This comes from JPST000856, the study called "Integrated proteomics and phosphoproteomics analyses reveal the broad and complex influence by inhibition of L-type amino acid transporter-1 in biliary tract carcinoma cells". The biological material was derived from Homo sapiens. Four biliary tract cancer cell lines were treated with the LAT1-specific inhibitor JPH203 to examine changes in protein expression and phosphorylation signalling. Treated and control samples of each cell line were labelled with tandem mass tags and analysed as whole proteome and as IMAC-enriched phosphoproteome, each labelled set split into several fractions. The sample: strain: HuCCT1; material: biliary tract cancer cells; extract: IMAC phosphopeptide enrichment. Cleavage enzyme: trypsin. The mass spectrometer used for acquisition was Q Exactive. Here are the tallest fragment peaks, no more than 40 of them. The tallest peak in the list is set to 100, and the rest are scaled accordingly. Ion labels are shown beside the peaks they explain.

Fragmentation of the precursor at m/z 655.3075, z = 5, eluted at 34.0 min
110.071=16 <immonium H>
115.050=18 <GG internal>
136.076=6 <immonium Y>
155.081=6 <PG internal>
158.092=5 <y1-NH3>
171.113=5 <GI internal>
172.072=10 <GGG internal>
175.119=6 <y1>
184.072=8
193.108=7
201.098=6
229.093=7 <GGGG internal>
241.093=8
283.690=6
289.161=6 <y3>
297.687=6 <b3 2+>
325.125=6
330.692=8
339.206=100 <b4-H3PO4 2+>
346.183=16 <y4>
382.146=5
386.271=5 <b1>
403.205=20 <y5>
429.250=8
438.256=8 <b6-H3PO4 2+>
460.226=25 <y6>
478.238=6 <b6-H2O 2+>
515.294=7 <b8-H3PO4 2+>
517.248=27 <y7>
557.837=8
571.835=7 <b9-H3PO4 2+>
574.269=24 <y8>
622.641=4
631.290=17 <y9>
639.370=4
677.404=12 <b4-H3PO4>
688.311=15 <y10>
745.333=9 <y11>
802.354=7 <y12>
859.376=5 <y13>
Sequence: [TMT6plex]-RAHT[Phospho]PTPGIYM[Oxidation]GRPTHSGGGGGGGGGGGGGGGGR
P(correct): 0.95
Modifications: a TMT 6/10/11-plex tag on the N-terminus, phosphorylation on T4 and oxidation on M11 | Calculated monoisotopic mass: 3271.5006 Da | Matched intensity: 84% | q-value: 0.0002 | Source protein: Transformer-2 protein homolog alpha (TRA2A, Q13595) | Position in protein: 199-232 | Taxon: Homo sapiens | Neutral mass: 3271.501 Da